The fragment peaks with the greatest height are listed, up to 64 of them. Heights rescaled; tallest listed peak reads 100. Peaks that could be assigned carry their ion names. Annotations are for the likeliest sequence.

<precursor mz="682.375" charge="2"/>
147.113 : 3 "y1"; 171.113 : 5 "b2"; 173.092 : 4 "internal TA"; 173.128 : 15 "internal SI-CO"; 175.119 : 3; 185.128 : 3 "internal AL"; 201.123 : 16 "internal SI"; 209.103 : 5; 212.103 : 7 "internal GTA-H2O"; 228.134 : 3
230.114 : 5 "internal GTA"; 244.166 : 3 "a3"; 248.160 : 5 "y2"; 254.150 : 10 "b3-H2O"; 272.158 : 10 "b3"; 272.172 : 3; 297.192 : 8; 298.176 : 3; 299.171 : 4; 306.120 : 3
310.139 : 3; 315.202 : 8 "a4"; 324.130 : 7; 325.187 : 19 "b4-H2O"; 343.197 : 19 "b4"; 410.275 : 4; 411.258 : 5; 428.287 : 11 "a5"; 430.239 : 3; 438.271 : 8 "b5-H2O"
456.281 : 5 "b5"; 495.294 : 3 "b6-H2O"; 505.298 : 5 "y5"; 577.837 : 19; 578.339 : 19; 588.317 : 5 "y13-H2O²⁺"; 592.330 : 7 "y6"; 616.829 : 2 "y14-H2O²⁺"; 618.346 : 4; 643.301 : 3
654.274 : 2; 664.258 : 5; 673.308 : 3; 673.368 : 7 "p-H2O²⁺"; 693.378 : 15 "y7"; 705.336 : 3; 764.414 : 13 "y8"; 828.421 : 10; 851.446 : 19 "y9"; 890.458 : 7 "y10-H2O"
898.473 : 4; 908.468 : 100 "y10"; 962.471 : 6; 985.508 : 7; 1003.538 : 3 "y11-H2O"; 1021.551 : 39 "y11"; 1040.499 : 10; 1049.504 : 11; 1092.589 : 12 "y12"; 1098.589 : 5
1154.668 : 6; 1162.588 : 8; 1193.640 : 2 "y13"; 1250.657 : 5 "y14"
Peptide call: LGTALGSATSGSITK, probability 0.99
Elemental formula: C57H102N16O22 | Calculated mass: 1362.7355 Da | Intensity explained: 69% | Protein match: Nuclear receptor corepressor 2 (Ncor2, Q9WU42)

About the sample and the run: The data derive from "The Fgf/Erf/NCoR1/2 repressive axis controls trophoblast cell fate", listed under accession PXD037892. The sample is from Mus musculus. Conditions of this sample: strain: TSGFP trophoblast stem cell line; material: trophoblast stem cells; genotype: Tbl1x-3xFlag overexpression; treatment: PD0325901; dose: 3 µM; extract: anti-FLAG co-immunoprecipitation of nuclear extract, on-bead digest; method: Orbitrap Fusion Lumos. Digestion enzyme: trypsin. MS2 fragmentation method: HCD.